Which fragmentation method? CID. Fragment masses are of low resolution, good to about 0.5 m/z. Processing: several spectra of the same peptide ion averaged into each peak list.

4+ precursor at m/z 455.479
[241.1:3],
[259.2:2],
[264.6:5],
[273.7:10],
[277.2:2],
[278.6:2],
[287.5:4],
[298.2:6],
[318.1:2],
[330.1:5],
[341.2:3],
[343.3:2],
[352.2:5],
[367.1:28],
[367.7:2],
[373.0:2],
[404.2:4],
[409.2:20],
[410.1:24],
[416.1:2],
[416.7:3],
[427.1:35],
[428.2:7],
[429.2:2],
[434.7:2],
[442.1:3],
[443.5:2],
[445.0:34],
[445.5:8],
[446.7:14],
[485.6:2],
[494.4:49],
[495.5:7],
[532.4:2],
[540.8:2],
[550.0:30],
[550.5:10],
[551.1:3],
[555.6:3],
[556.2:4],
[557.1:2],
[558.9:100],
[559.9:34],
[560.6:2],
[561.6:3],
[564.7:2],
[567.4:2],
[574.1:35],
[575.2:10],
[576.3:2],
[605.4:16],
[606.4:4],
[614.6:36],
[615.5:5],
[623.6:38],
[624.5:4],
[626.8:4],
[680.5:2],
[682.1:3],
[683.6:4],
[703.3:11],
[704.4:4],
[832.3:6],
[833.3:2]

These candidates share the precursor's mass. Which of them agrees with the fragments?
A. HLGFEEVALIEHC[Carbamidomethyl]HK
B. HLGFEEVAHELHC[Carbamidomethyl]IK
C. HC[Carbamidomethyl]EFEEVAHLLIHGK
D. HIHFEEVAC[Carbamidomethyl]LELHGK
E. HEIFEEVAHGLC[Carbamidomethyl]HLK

C, peptide HC[Carbamidomethyl]EFEEVAHLLIHGK. Match counts for b and y ions: 3 for A, 5 for B, 22 for C, 7 for D and 4 for E.

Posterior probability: 0.99
Peak annotations:
341.2  y3
680.5  y6
445.0  y8++
494.4  y9++
558.9  y10++
623.6  y11++
298.2  b2
427.1  b3
574.1  b4
703.3  b5
832.3  b6
416.7  b6++
626.8  b10++
550.0  y10-H2O++
556.2  b4-H2O
409.2  y7++ or b3-H2O
410.1  b3-NH3 or y11-H2O+++
428.2  b3 iso1
557.1  b4-H2O iso1
575.2  b4 iso1
704.4  b5 iso1
833.3  b6 iso1